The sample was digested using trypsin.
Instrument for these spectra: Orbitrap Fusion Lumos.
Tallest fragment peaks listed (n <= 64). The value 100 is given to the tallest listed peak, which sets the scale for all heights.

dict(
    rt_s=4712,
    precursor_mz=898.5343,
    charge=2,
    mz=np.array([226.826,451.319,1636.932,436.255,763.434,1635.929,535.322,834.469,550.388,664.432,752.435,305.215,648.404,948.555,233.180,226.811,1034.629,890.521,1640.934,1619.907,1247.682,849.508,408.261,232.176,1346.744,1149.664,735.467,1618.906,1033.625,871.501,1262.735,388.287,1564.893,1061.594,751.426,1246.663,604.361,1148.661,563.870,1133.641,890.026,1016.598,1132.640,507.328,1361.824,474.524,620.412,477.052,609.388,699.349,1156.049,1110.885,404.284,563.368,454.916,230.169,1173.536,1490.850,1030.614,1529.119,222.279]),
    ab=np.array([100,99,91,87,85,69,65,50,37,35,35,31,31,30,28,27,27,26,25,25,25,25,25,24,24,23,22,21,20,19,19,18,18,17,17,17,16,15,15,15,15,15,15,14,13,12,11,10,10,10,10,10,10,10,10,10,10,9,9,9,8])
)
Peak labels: 451.319: y1, 550.388: y2, 664.432: y3, 735.467: y4, 849.508: y5, 1033.625: y7, 1148.661: y8, 436.255: b1, 535.322: b2, 648.404: b3, 763.434: b4, 834.469: b5, 1061.594: b7, 1132.640: b8, 1246.663: b9, 1016.598: y7-NH3, 408.261: a1, 507.328: a2, 620.412: a3, 890.026: precursor-NH3^2, 305.215: tag ion, 890.521: precursor-NH3^2 isotope, 1133.641: b8 isotope
Candidates:
- [TMTpro]-MVIN[Deamidated]ALNANVK[TMTpro] (99%)
Formula: C67[13C]14H140N16[15N]4O22S | Theoretical neutral mass: 1795.0523 Da | Error: +1.0 ppm | Backbone bonds with an ion: 10 of 10 | Residues whose order the peaks leave open: none